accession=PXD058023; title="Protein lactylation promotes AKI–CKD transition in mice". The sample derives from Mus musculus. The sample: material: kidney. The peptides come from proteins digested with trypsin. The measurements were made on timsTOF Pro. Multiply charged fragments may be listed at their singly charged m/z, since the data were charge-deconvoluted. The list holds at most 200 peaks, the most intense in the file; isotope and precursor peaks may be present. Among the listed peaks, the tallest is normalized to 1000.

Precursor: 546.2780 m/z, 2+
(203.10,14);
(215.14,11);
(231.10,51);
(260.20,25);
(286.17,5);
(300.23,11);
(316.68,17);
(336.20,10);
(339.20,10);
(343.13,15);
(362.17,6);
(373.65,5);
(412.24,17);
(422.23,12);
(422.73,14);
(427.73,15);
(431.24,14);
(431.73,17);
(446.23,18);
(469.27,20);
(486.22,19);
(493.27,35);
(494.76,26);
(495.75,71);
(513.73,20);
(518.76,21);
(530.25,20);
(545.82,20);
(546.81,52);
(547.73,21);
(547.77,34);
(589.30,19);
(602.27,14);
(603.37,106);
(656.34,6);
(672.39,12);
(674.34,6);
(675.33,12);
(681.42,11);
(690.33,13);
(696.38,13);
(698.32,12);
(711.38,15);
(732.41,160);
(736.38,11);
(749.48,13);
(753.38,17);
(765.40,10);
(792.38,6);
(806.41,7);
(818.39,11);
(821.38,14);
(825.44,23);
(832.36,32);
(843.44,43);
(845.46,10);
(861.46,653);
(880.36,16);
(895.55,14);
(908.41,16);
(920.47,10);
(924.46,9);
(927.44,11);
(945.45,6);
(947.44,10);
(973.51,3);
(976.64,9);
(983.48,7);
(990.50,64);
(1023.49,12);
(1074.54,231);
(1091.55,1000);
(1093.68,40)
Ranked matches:
1) TEEEEK[hydroxyisobutyryl]IK (prob. 45%)
2) TEEEEK[hydroxyisobutyryl]LK (prob. 45%)
Leucine and isoleucine cannot be told apart here.
Observed mass: 1090.541 Da
What each peak is (top candidate):
- 1091.55: prec
- 861.46: y6
- 732.41: y5
- 603.37: y4
- 495.75: y7++
- 990.50: y7
- 231.10: b2
- 843.44: y6-H2O
- 832.36: b6
- 260.20: y2
- 602.27: int EEEK[hydroxyisobutyryl]
- 203.10: a2
- 431.24: y6++
- 422.23: y6-H2O++
- 927.44: b7-H2O
- 945.45: b7